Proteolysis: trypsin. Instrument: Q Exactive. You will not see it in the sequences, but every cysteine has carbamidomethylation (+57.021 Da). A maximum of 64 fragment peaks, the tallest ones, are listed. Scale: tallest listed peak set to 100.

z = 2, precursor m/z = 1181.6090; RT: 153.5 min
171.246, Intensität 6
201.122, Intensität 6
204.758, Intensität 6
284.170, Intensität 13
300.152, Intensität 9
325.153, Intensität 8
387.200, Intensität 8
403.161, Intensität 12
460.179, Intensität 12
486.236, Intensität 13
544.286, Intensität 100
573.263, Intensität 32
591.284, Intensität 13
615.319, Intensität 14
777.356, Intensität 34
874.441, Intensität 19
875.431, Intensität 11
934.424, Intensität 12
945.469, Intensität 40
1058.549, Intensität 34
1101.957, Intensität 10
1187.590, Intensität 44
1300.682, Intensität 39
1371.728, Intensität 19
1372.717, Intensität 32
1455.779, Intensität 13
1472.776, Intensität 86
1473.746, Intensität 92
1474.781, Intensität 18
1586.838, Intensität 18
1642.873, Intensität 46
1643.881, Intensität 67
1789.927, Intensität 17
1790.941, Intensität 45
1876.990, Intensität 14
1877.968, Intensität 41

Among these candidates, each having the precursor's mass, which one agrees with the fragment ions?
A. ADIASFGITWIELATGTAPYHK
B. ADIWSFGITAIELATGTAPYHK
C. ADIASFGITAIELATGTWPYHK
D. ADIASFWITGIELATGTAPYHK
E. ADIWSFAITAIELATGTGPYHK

B fits best.

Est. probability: 99%
Peak assignments: 284.17 [y2]; 300.15 [b3]; 387.20 [int. IWS]; 486.24 [b4]; 544.29 [y4]; 573.26 [b5]; 615.32 [y5]; 777.36 [b7]; 874.44 [y8]; 945.47 [y9]; 1058.55 [y10]; 1187.59 [y11]; 1300.68 [y12]; 1371.73 [y13]; 1472.78 [y14]; 1642.87 [y16]; 1643.88 [y16 iso1]; 1789.93 [y17]; 1876.99 [y18]